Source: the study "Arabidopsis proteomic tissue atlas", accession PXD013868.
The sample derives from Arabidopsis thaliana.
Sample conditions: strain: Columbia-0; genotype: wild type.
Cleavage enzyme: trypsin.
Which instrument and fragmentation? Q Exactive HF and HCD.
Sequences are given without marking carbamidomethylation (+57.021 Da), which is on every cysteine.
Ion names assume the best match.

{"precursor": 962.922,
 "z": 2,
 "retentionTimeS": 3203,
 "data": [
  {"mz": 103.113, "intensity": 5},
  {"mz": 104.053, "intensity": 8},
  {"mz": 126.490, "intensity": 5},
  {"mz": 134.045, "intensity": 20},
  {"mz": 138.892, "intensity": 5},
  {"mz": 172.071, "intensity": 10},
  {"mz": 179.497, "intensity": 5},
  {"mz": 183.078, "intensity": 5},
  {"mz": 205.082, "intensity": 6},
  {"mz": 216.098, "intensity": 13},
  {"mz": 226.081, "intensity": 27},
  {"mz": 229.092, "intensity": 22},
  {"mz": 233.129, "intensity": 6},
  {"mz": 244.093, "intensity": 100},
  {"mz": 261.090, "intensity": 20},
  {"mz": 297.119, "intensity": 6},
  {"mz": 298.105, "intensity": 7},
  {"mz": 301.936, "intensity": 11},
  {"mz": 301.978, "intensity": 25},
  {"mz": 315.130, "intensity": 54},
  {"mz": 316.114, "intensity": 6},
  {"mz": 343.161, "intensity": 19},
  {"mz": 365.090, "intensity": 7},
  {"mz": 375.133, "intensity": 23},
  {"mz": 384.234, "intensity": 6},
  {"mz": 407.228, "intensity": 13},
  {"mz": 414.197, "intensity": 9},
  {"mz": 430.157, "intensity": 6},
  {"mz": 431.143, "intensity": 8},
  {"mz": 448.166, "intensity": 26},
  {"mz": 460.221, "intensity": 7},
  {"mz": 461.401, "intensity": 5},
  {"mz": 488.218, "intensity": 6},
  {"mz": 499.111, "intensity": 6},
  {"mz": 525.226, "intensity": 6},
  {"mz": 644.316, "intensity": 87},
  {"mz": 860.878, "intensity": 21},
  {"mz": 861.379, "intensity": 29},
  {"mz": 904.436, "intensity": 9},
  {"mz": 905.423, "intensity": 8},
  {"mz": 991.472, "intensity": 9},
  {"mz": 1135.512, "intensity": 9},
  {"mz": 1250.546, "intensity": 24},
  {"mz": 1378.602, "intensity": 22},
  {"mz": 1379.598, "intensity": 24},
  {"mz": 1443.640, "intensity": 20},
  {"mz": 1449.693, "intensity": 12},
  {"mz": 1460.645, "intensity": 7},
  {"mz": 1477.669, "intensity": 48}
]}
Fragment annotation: 134.045 y1 +D; 205.082 y2 +A; 448.166 y4 +NE; 261.090 b2 +ME; 375.133 b3 +N; 488.218 b4 +L; 644.316 b5 +R; 904.436 b7 +PY; 991.472 b8 +S; 1135.512 b10 +GS; 1250.546 b11 +D; 1378.602 b12 +Q; 1477.669 b13 +V; 860.878 b15 2+ +NE; 316.114 y3-H2O; 430.157 y4-H2O; 431.143 y4-NH3; 1460.645 b13-NH3; 460.221 a4; 216.098 internal-EN-CO; 226.081 internal-EN-H2O; 244.093 internal-EN; 297.119 internal-NEA-H2O; 315.130 internal-NEA; 343.161 internal-DQV; 384.234 internal-NLR; 414.197 internal-VNEA; 104.053 M immonium; 861.379 b15 2+ 13C; 1379.598 b12 13C
Shortlist:
1. MENLRPYSGSDQVNEAD	secure, 99%
Chemical formula: C78H121N23O32S
Explained intensity: 78%
Neutral mass: 1923.829 Da
Residues the ladder does not order: M1-E2, P6-Y7, G9-S10, N14-E15